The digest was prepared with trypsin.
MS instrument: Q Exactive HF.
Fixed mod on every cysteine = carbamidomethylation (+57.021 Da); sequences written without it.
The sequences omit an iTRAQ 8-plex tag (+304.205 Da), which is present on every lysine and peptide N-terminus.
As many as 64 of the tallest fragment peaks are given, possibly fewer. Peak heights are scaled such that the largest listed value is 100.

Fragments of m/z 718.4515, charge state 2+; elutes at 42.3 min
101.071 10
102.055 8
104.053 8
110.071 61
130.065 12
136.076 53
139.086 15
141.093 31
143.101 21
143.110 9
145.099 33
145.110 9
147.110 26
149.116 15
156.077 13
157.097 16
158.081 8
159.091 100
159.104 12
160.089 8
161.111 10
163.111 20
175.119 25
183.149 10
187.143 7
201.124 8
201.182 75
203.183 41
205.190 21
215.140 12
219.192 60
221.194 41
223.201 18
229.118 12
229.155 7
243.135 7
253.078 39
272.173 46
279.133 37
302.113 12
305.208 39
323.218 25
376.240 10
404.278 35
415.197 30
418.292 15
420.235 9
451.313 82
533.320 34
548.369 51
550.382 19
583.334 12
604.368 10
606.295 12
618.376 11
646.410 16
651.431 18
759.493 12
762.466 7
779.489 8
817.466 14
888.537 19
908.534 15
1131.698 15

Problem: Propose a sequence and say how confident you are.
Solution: VELLEPK, 0.99

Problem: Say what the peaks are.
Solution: 102.055 -> imm E, 404.278 -> b1+, 451.313 -> y1+, 533.320 -> b2+, 548.369 -> y2+, 646.410 -> b3+, 759.493 -> b4+, 888.537 -> b5+